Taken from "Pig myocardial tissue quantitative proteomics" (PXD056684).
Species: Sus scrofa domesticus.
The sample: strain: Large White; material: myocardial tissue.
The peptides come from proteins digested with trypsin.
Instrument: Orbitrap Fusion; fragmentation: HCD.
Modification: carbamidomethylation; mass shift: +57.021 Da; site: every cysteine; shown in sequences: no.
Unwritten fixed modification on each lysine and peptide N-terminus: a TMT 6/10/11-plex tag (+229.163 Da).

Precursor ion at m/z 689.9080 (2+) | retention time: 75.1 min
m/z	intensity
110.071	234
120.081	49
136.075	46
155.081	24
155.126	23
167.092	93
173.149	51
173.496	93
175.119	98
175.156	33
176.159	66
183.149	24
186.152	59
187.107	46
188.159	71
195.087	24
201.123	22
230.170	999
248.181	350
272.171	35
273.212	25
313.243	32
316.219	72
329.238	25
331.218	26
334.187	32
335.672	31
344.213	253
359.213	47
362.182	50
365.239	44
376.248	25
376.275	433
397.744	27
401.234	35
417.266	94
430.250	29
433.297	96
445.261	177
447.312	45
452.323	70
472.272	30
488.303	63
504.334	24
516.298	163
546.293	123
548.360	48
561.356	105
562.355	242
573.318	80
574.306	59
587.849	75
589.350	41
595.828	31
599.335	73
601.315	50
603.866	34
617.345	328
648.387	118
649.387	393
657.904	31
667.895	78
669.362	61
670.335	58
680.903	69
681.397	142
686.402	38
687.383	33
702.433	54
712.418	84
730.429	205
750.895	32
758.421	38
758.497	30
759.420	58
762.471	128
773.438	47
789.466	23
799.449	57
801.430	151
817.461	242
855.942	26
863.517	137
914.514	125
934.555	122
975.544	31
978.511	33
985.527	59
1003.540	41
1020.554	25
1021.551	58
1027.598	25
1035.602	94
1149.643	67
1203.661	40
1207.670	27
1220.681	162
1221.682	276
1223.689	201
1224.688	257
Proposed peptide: NTATISWK
Certainty: very high
PTMs: only the fixed ones
Monoisotopic mass: 1377.8022 Da
Mass error: -0.5 ppm
Share of listed intensity explained: 50%
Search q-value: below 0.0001
Neutral mass: 1377.801 Da
Stretches of unproven order: none
Labelled peaks: [(376.275, "y1"), (562.355, "y2"), (649.387, "y3"), (762.471, "y4"), (863.517, "y5"), (934.555, "y6"), (1035.602, "y7"), (344.213, "b1"), (445.261, "b2"), (516.298, "b3"), (617.345, "b4"), (730.429, "b5"), (817.461, "b6"), (1003.540, "b7"), (599.335, "b4-H2O"), (712.418, "b5-H2O"), (799.449, "b6-H2O"), (985.527, "b7-H2O"), (316.219, "a1"), (417.266, "a2"), (488.303, "a3"), (589.350, "a4"), (702.433, "a5"), (789.466, "a6"), (975.544, "a7"), (680.903, "parent-H2O(2+)"), (681.397, "parent-NH3(2+)"), (230.170, "cleaved tag")]